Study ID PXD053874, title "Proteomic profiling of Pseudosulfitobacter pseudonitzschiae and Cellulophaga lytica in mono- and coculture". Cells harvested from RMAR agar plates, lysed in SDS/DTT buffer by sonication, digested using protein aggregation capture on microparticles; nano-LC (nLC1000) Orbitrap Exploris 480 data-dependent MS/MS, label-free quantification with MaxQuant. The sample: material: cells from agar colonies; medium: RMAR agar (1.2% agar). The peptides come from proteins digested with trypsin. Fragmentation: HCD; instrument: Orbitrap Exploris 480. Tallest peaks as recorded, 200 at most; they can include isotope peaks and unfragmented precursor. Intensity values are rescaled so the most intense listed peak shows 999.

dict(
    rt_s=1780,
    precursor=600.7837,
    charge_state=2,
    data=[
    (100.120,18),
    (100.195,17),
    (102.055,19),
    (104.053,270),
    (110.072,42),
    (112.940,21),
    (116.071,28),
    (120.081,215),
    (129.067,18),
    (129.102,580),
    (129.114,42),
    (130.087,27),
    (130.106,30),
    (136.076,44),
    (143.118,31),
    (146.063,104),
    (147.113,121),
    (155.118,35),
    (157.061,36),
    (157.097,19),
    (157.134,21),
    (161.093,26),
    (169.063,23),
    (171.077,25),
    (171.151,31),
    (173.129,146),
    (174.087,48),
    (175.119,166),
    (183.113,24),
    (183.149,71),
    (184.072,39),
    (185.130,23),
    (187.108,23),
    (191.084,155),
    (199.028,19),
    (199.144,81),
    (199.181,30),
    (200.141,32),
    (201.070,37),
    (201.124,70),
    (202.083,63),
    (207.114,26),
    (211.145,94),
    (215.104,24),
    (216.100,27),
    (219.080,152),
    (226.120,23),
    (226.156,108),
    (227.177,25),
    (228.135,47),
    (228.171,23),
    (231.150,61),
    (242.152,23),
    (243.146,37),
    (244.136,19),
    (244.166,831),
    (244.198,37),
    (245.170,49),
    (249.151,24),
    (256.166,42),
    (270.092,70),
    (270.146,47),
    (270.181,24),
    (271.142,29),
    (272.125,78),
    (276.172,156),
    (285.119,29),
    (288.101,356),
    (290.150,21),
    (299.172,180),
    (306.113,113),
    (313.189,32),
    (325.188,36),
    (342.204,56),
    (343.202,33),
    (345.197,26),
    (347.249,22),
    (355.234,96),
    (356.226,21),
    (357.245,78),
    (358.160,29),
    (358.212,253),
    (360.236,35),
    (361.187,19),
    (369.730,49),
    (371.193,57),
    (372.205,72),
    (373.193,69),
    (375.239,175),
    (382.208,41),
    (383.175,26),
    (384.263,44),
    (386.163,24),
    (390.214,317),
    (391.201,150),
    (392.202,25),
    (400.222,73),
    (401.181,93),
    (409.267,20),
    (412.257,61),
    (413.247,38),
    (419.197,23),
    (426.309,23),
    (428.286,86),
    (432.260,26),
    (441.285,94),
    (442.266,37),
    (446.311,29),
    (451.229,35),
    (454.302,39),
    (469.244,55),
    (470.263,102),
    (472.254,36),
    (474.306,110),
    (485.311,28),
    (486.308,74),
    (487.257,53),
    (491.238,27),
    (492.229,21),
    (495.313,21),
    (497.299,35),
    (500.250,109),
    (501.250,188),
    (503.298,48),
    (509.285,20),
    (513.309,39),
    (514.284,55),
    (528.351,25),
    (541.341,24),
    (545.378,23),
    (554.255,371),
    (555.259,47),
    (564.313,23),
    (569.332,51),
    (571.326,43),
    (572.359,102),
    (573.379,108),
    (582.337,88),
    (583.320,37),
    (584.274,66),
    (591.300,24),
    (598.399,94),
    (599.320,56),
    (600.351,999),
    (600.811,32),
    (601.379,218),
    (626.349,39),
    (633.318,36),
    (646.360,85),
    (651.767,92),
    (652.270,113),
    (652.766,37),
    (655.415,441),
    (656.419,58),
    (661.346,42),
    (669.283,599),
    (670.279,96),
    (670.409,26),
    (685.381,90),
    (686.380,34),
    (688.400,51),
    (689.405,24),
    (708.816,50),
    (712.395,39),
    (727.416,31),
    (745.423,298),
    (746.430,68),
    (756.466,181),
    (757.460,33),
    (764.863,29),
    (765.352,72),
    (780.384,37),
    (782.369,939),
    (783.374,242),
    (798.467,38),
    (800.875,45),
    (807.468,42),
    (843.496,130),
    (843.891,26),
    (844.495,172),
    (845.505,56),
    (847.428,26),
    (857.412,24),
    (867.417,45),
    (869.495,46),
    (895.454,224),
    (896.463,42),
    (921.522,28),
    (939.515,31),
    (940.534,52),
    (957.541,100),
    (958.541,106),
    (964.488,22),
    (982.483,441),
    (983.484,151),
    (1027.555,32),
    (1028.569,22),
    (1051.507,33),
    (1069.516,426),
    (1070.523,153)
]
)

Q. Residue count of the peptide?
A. Peptide length = 10 residues.

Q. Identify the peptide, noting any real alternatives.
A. MSSILDYTDR [secure, 99%]

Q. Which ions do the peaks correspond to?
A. 104.05 imm(M), 129.11 imm(R), 136.08 imm(Y), 175.12 y1, 191.08 a2, 201.07 b2-H2O, 219.08 b2, 288.10 b3-H2O, 290.15 y2, 306.11 b3, 342.20 internal-ILD, 383.18 y6-NH3^2, 391.20 a4, 392.20 a4+i, 401.18 b4-H2O, 419.20 b4, 554.26 y4, 555.26 y4+i, 669.28 y5, 782.37 y6, 783.37 y6+i, 895.45 y7, 896.46 y7+i, 982.48 y8, 983.48 y8+i, 1051.51 y9-H2O, 1069.52 y9, 1070.52 y9+i
Probable second peptide in the scan: FKVVVDGVNSTGGIAIPK (3+, m/z 601.01): 147.11 y1, 244.17 y2, 276.17 b2, 375.24 b3, 428.29 y4, 474.31 b4, 573.38 b5, 655.42 y7, 688.40 b6, 745.42 b7, 756.47 y8, 843.50 y9, 844.50 b8, 957.54 y10, 958.54 b9